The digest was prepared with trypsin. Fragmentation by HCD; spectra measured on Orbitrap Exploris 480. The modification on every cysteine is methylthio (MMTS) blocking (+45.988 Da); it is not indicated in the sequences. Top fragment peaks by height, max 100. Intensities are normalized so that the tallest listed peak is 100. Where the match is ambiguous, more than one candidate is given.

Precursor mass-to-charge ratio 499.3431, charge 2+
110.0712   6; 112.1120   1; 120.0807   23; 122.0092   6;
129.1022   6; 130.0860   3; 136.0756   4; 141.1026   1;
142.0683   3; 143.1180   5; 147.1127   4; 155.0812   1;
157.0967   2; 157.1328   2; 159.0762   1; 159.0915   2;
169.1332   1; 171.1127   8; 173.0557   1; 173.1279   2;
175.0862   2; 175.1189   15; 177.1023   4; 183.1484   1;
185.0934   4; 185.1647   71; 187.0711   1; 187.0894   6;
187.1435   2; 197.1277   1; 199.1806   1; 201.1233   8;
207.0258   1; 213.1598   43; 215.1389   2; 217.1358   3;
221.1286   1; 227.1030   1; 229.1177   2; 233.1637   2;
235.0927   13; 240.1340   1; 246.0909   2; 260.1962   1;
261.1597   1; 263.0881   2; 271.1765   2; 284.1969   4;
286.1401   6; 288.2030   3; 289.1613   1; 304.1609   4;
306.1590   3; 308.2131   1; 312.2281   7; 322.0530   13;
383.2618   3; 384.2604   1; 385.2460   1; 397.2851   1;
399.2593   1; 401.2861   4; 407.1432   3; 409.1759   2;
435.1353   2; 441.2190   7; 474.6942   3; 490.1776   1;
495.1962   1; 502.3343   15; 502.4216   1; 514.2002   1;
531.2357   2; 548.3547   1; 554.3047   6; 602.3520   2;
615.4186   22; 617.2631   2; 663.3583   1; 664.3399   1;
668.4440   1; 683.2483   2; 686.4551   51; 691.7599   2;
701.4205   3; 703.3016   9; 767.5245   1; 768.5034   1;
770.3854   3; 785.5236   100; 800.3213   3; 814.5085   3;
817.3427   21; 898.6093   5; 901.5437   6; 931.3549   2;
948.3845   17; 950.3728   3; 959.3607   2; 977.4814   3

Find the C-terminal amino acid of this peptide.
It is arginine (R).

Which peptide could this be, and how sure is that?
VIVALTLLR
Confidence in the match: 99%

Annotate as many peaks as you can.
143.12  internal-VA-28
171.11  internal-VA
175.12  y(1)
185.16  a(2)
187.14  internal-LT-28
197.13  internal-LT-18
213.16  b(2)
215.14  internal-LT
271.18  y(2)-17
284.20  internal-IVA
288.20  y(2)
308.21  y(5)^2+
312.23  b(3)
383.26  b(4)
384.26  y(3)-17
385.25  internal-VALT
399.26  internal-ALTL
401.29  y(3)
502.33  y(4)
615.42  y(5)
668.44  y(6)-18
686.46  y(6)
768.50  y(7)-17
785.52  y(7)
898.61  y(8)
Apparently also in the isolation window: LCGDLMNCLHER/3 at m/z 499.21, with b(2) 263.09, y(2) 304.16, b(4) 435.14, y(3) 441.22, y(4) 554.30, y(5) 703.30, y(6) 817.34, y(7) 948.38